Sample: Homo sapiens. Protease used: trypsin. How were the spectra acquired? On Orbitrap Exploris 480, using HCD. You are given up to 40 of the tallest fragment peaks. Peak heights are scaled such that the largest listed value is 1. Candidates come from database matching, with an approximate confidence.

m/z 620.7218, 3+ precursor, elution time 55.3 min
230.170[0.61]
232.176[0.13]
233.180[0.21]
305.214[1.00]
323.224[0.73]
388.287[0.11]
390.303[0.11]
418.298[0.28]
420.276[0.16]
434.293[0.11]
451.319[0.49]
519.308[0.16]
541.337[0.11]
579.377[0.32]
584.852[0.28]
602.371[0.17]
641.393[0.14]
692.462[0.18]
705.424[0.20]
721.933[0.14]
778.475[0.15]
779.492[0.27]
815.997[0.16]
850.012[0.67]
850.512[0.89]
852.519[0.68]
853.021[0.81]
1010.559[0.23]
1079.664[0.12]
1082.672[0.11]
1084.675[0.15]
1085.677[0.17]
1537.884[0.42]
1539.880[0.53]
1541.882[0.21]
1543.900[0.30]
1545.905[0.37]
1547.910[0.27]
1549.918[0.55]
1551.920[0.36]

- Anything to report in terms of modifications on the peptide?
  Yes, report a TMTpro tag on the N-terminus, a TMTpro tag on K2, carbamidomethylation on C3 and a TMTpro tag on K8.

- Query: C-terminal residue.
  The residue is lysine (K).

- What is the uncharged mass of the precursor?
  By the relation M = (m/z − 1.00728) × 3, M is 1859.144 Da.

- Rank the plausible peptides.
  (tmtpro)-LK(tmtpro)C(cam)ASLQK(tmtpro)
Est. probability: 0.99

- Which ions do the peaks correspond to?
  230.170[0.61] ?
232.176[0.13] ?
233.180[0.21] ?
305.214[1.00] whole tag
323.224[0.73] ?
388.287[0.11] ?
390.303[0.11] a1
418.298[0.28] b1
420.276[0.16] ?
434.293[0.11] y1-NH3
451.319[0.49] y1
519.308[0.16] ?
541.337[0.11] b4^2
579.377[0.32] y2
584.852[0.28] b5^2
602.371[0.17] ?
641.393[0.14] b6^2
692.462[0.18] y3
705.424[0.20] b7^2
721.933[0.14] y7^2
778.475[0.15] ?
779.492[0.27] y4
815.997[0.16] ?
850.012[0.67] ?
850.512[0.89] ?
852.519[0.68] ?
853.021[0.81] ?
1010.559[0.23] y6
1079.664[0.12] ?
1082.672[0.11] ?
1084.675[0.15] ?
1085.677[0.17] ?
1537.884[0.42] ?
1539.880[0.53] ?
1541.882[0.21] ?
1543.900[0.30] ?
1545.905[0.37] ?
1547.910[0.27] ?
1549.918[0.55] ?
1551.920[0.36] ?

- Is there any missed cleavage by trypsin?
  The number of missed sites is 1: after K2.

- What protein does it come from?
  Albumin (ALB, P02768), residues 222 to 229.